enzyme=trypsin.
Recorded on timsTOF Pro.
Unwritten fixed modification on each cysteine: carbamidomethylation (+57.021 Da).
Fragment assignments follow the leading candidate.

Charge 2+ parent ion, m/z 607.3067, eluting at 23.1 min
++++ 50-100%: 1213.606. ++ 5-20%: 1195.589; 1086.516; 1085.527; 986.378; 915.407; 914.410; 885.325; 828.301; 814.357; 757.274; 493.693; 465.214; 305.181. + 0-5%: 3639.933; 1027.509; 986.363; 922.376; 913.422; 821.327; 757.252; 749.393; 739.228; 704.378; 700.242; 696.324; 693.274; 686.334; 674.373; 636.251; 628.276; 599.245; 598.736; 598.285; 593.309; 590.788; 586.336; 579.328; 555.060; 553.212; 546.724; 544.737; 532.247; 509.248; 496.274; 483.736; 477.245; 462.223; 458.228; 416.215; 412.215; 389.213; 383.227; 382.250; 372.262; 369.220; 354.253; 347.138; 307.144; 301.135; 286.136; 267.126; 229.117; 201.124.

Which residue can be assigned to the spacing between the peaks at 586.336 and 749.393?
The two peaks differ by 163.057; this matches tyrosine (Y), residue mass 163.063.

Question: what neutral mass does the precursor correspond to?
1212.599 Da, from (m/z − 1.00728) × 2.

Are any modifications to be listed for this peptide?
No, none to report.

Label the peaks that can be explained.
y3 305.181
y4 465.214
y5 628.276
y6 814.357
y7 915.407
y9 1085.527
b5 586.336
b6 749.393
b4-H2O 382.250
b4-NH3 383.227
parent 1213.606

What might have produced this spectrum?
KGLTWYCASK, 0.99
Apparently also in the isolation window: DLTGAGM[Oxidation]MDCK, charge 2, m/z 607.74; its peaks: b2 229.117, y2 307.144, b5 458.228, y4 553.212, y6 757.274, y7 828.301, y8 885.325, y9 986.378